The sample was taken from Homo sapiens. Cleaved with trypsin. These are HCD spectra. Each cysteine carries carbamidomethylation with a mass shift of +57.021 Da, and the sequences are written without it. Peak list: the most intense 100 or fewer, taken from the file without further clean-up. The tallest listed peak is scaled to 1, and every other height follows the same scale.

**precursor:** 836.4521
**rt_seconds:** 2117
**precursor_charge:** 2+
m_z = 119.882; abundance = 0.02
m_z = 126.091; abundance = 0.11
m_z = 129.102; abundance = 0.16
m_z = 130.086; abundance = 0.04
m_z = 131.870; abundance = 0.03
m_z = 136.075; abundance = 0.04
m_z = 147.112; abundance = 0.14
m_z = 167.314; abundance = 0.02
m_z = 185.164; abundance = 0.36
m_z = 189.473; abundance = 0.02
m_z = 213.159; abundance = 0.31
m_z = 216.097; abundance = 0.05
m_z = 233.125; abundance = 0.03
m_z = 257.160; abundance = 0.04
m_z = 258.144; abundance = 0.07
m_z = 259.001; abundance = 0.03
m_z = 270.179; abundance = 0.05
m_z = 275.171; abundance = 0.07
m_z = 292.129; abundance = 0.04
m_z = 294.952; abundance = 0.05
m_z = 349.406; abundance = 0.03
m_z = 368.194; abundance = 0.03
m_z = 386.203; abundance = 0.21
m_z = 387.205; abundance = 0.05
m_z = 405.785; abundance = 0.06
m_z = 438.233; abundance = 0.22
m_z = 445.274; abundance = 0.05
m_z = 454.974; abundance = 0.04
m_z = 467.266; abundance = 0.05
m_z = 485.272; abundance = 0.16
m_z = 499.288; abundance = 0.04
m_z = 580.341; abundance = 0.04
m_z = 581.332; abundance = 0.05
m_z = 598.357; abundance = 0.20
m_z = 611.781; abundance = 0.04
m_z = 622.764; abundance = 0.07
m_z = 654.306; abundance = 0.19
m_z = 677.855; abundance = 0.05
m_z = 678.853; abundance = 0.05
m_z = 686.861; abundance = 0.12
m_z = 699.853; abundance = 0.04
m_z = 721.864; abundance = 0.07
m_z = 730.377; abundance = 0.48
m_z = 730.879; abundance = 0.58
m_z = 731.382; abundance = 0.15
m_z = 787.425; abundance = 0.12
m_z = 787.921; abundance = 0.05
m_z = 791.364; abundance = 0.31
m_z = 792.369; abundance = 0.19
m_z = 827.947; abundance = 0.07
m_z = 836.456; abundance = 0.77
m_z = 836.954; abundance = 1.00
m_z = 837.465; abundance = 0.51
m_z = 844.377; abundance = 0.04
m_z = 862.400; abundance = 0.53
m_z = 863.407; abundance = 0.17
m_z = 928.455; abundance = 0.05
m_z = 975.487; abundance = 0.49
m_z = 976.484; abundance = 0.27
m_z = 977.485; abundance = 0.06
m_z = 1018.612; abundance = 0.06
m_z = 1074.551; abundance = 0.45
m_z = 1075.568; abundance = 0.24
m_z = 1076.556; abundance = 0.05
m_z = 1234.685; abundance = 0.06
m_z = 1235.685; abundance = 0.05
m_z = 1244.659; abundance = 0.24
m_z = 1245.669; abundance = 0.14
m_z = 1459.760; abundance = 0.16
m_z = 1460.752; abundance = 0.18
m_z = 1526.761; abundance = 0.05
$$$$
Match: VLSQK[+42.0106]VIAHSEYQK
Confidence: confident, 99%
Elemental formula: C75H122N20O23
Error: -5.7 ppm
From protein: 5-formyltetrahydrofolate cyclo-ligase (MTHFS, P49914)
Measured neutral mass: 1670.890 Da
Annotation: 126.091 (immonium K(ac)-NH3) | 129.102 (y(1)-H2O) | 130.086 (y(1)-NH3) | 136.075 (immonium Y) | 147.112 (y(1)) | 185.164 (a(2)) | 213.159 (b(2)) | 216.097 (internal SQ) | 257.160 (y(2)-H2O) | 258.144 (y(2)-NH3) | 270.179 (internal K[+42.0106]V) | 275.171 (y(2)) | 292.129 (internal YQ) | 368.194 (internal SQK[+42.0106]-H2O) | 386.203 (internal SQK[+42.0106]) | 387.205 (internal SQK[+42.0106] M+1) | 438.233 (y(3)) | 485.272 (internal SQK[+42.0106]V) | 499.288 (internal LSQK[+42.0106]) | 580.341 (b(5)-H2O) | 581.332 (b(5)-NH3) | 598.357 (b(5)) | 654.306 (y(5)) | 677.855 (y(11)-H2O^2) | 686.861 (y(11)^2) | 721.864 (y(12)-NH3^2) | 730.377 (y(12)^2) | 730.879 (y(12)^2 M+1) | 731.382 (y(12)^2 M+2) | 791.364 (y(6)) | 792.369 (y(6) M+1) | 827.947 (precursor-NH3^2) | 836.456 (precursor^2) | 836.954 (precursor^2 M+1) | 862.400 (y(7)) | 863.407 (y(7) M+1) | 975.487 (y(8)) | 976.484 (y(8) M+1) | 977.485 (y(8) M+2) | 1018.612 (b(9)) | 1074.551 (y(9)) | 1234.685 (b(11)) | 1235.685 (b(11) M+1) | 1244.659 (y(10)) | 1245.669 (y(10) M+1) | 1459.760 (y(12)) | 1460.752 (y(12) M+1)